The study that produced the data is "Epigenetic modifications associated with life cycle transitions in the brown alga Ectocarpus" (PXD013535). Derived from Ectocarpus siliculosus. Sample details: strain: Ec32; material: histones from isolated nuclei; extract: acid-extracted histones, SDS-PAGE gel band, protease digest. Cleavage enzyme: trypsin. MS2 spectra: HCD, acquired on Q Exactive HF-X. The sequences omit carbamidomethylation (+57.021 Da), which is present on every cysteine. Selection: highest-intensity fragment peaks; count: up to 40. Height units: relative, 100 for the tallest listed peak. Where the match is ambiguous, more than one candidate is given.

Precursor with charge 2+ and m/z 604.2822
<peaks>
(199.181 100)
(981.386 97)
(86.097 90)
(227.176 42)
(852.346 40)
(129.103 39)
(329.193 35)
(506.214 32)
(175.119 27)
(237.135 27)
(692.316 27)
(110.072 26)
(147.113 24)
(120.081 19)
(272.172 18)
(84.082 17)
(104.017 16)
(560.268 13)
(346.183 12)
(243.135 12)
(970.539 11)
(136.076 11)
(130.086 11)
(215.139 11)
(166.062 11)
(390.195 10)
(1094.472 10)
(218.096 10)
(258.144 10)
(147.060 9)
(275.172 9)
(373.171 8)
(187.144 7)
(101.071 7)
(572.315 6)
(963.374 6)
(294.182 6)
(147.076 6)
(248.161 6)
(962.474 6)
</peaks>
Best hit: IIECSVCGNR [almost certain, 99%]
Elemental formula: C47H82N16O17S2
Calculated mass: 1206.5485 Da
Matched intensity: 57%
Bonds covered: 7 of 9
Protein match: RNA recognition motif-containing protein (Esi_0080_0116, D7G7E1)
Order taken from the database: S5-V6, G8-N9
Explained peaks: 175.119 y1; 346.183 y3; 506.214 y4; 692.316 y6; 852.346 y7; 981.386 y8; 1094.472 y9; 227.176 b2; 963.374 y8-H2O; 199.181 a2; 215.139 int IE-CO; 243.135 int IE; 86.097 Imm-L/I